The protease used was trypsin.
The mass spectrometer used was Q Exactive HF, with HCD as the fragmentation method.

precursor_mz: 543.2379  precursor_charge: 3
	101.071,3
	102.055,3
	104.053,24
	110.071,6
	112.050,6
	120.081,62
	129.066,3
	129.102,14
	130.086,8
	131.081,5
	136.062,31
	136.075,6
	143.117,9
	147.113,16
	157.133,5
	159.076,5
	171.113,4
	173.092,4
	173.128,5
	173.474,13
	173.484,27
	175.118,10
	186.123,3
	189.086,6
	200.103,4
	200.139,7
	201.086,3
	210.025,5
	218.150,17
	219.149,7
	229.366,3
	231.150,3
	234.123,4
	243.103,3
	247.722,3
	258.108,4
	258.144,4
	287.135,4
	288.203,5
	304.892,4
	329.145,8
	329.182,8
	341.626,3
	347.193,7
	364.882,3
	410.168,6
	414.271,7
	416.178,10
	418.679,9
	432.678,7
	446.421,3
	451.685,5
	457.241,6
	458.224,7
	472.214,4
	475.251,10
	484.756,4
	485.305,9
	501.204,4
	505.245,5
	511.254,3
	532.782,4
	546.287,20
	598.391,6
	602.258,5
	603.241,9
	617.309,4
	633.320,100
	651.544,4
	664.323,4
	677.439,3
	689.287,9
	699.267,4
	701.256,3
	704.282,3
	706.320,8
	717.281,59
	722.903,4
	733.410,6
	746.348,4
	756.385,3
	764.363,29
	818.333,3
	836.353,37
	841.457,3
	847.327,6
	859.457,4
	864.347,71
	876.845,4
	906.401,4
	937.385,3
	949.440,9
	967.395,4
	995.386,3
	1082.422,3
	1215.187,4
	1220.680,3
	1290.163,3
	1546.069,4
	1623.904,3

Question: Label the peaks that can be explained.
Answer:
- 147.113: y1
- 218.150: y2
- 347.193: y3
- 475.251: y4
- 546.287: y5
- 633.320: y6
- 764.363: y7
- 706.320: y12++
- 603.241: b5
- 717.281: b6
- 864.347: b7
- 432.678: b7++
- 995.386: b8
- 1082.422: b9
- 129.102: y1-H2O
- 130.086: y1-NH3
- 200.139: y2-H2O
- 329.182: y3-H2O
- 457.241: y4-H2O
- 458.224: y4-NH3
- 746.348: y7-H2O
- 699.267: b6-H2O
- 847.327: b7-NH3
- 189.086: a2
- 689.287: a6
- 836.353: a7
- 967.395: a8
- 131.081: int SA-CO
- 159.076: int SA
- 173.092: int EA-CO
- 200.103: int AQ
- 201.086: int EA
- 258.108: int QE
- 287.135: int SAQ
- 329.145: int AQE
- 416.178: int SAQE
- 501.204: int DRDN
- 101.071: imm Q
- 102.055: imm E
- 104.053: imm M
- 120.081: imm F

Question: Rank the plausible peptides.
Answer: DTDRDNFMSAQEAK
ID confidence: 99%